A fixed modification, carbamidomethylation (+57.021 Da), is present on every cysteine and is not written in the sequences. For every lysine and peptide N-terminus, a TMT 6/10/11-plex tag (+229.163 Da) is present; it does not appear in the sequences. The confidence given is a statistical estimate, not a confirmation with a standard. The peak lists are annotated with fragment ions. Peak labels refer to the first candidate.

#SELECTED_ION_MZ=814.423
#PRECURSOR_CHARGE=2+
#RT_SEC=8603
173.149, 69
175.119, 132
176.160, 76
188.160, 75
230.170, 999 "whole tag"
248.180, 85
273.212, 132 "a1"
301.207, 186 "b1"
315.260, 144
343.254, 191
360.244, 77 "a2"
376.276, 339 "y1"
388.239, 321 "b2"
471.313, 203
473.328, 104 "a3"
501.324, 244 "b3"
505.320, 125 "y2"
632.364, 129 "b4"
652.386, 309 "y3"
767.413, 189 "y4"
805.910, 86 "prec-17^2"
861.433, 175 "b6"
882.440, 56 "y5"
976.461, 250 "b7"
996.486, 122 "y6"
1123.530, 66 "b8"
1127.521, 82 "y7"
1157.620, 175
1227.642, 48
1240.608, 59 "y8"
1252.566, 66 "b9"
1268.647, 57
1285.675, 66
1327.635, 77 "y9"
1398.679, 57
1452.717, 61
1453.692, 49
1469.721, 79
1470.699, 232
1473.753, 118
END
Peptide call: ASLMNDDFEK (confidence 99%)
Mods: only the fixed ones; Monoisotopic mass: 1626.8329 Da; Bonds covered: 9 of 9; Protein match: Protein kinase C and casein kinase substrate in neurons protein 2 (PACSIN2, Q9UNF0); Residues: 102-111; Taxon: Homo sapiens; Order not fixed by the main ion series: none

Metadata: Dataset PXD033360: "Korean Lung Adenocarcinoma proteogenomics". Taxon: Homo sapiens. Sample details: material: lung tissue; clinical group: never-smoker lung adenocarcinoma without EGFR or ALK alteration; extract: tryptic peptides, high-pH reversed-phase fraction, global proteome; fraction: 12. Digestion of the proteins employed trypsin. MS/MS on Q Exactive, fragmentation by HCD.